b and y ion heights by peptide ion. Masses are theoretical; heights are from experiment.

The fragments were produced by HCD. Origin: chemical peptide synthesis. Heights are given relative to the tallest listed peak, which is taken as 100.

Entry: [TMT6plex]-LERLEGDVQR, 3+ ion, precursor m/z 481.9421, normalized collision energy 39
[175.1190]=32 = y1
[303.1775]=6 = y2
[314.7026]=12 = b3(2+)
[343.2543]=9 = b1
[371.2447]=1 = b4(2+)
[402.2459]=34 = y3
[435.7660]=7 = b5(2+)
[464.2767]=3 = b6(2+)
[472.2969]=11 = b2
[486.7647]=7 = y8(2+)
[517.2729]=4 = y4
[521.7902]=100 = b7(2+)
[551.2860]=4 = y9(2+)
[571.3243]=9 = b8(2+)
[574.2944]=20 = y5
[635.3536]=10 = b9(2+)
[703.3369]=10 = y6
[816.4210]=5 = y7
[1042.5730]=2 = b7

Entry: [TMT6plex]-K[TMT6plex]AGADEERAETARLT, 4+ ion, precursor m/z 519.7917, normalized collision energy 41
[120.0655]=8 = y1
[233.1496]=4 = y2
[294.2177]=8 = b1(2+)
[329.7362]=3 = b2(2+)
[358.2470]=7 = b3(2+)
[389.2507]=2 = y3
[393.7655]=8 = b4(2+)
[439.2505]=10 = b8(3+)
[451.2790]=100 = b5(2+)
[459.2618]=12 = y8(2+)
[460.2878]=9 = y4
[462.9296]=1 = b9(3+)
[505.9438]=12 = b10(3+)
[515.8003]=59 = b6(2+)
[523.7831]=46 = y9(2+)
[539.6263]=13 = b11(3+)
[561.3355]=18 = y5
[563.3054]=16 = b12(3+)
[580.3216]=18 = b7(2+)
[588.3044]=31 = y10(2+)
[690.3781]=11 = y6
[709.8472]=4 = y13(2+)
[758.4120]=2 = b10(2+)
[761.4152]=15 = y7
[808.9359]=2 = b11(2+)
[844.4544]=4 = b12(2+)

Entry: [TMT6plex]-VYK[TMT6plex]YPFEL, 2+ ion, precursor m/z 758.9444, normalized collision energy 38
[261.1445]=2 = y2
[329.2386]=69 = b1
[408.2129]=4 = y3
[492.3019]=31 = b2
[505.2657]=15 = y4
[506.8152]=100 = b4(2+)
[555.3416]=13 = b5(2+)
[628.8758]=48 = b6(2+)
[668.3290]=11 = y5
[693.3971]=56 = b7(2+)
[849.5599]=18 = b3
[1012.6232]=9 = b4
[1025.5869]=8 = y6
[1188.6503]=18 = y7

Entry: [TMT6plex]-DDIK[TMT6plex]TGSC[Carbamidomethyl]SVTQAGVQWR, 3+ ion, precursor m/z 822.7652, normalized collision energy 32
[460.2241]=100 = b2
[645.3467]=50 = y5
[711.8686]=100 = b9(2+)
[761.4028]=100 = b10(2+)
[811.9266]=50 = b11(2+)
[939.9852]=50 = b14(2+)
[945.4901]=50 = y8
[1004.0358]=100 = y16(2+)

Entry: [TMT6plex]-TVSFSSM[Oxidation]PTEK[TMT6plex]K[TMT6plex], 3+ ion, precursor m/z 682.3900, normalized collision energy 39
[331.2179]=95 = b1
[367.2704]=29 = y2(2+)
[376.2757]=60 = y1
[430.2863]=69 = b2
[431.7917]=17 = y3(2+)
[517.3184]=74 = b3
[530.8420]=100 = y5(2+)
[664.3867]=24 = b4
[751.4188]=29 = b5
[838.4508]=31 = b6
[963.6239]=14 = y4
[1060.6766]=24 = y5
[1669.8871]=10 = b11

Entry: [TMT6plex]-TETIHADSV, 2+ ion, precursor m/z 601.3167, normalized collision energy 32
[205.1183]=9 = y2
[320.1452]=1 = y3
[331.2179]=1 = b1
[391.1823]=2 = y4
[406.2292]=84 = b5(2+)
[441.7478]=33 = b6(2+)
[460.2605]=5 = b2
[499.2612]=100 = b7(2+)
[528.2413]=14 = y5
[542.7772]=33 = b8(2+)
[561.3082]=24 = b3
[674.3922]=78 = b4
[811.4511]=11 = b5
[882.4882]=1 = b6

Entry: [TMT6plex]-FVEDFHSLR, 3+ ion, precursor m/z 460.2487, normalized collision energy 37
[175.1190]=31 = y1
[256.6506]=56 = y4(2+)
[288.2030]=11 = y2
[330.1848]=11 = y5(2+)
[375.2350]=89 = y3
[377.2386]=41 = b1
[387.6983]=2 = y6(2+)
[476.3070]=35 = b2
[502.7556]=1 = b6(2+)
[512.2939]=41 = y4
[605.3496]=25 = b3
[659.3624]=11 = y5
[720.3766]=100 = b4
[774.3893]=7 = y6
[867.4450]=10 = b5
[903.4319]=5 = y7
[1002.5003]=4 = y8

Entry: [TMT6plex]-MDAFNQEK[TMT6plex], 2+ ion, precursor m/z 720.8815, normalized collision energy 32
[361.2107]=29 = b1
[376.2757]=57 = y1
[476.2376]=100 = b2
[505.3183]=23 = y2
[547.2748]=32 = b3
[633.3769]=19 = y3
[694.3431]=27 = b4
[747.4199]=33 = y4
[808.3861]=27 = b5
[894.4882]=26 = y5
[936.4446]=17 = b6
[965.5254]=70 = y6
[1065.4873]=32 = b7
[1080.5522]=38 = y7

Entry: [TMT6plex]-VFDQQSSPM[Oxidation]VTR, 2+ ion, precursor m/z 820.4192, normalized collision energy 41
[175.1190]=60 = y1
[276.1666]=15 = y2
[329.2386]=73 = b1
[375.2350]=15 = y3
[476.3070]=26 = b2
[591.3340]=100 = b3
[619.3232]=1 = y5
[719.3926]=31 = b4
[847.4511]=24 = b5
[934.4832]=16 = b6
[1021.5152]=14 = b7